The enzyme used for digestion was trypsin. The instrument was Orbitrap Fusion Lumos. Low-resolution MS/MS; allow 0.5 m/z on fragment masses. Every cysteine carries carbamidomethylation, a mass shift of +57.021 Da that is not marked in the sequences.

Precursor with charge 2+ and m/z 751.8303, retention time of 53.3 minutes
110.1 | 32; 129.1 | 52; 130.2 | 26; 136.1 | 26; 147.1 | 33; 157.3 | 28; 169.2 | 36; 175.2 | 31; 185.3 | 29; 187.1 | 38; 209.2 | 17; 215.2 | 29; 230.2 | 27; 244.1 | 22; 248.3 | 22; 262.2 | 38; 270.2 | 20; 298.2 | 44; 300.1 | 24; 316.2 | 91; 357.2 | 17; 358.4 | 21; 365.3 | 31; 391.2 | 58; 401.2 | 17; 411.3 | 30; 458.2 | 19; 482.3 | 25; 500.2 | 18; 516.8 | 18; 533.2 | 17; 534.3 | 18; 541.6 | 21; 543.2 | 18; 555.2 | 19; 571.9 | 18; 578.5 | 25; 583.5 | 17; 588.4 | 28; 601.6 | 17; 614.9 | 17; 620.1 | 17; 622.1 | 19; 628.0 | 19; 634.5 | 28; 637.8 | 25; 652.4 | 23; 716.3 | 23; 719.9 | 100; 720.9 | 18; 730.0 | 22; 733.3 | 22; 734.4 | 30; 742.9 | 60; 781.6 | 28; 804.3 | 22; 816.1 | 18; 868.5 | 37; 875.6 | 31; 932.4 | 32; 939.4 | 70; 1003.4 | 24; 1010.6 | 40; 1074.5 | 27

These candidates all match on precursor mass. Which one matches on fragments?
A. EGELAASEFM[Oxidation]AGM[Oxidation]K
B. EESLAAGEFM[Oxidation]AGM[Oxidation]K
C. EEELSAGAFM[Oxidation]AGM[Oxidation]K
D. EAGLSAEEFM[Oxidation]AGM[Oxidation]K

A fits best.

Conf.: 99%
Interpreted peaks:
m/z 129.1: y1-18
m/z 147.1: y1
m/z 169.2: b2-18
m/z 187.1: b2
m/z 298.2: b3-18
m/z 316.2: b3
m/z 401.2: a4
m/z 411.3: b4-18
m/z 482.3: b5-18
m/z 500.2: b5
m/z 543.2: a6
m/z 716.3: y6
m/z 742.9: precursor-18^2
m/z 932.4: y8
m/z 1003.4: y9
m/z 1074.5: y10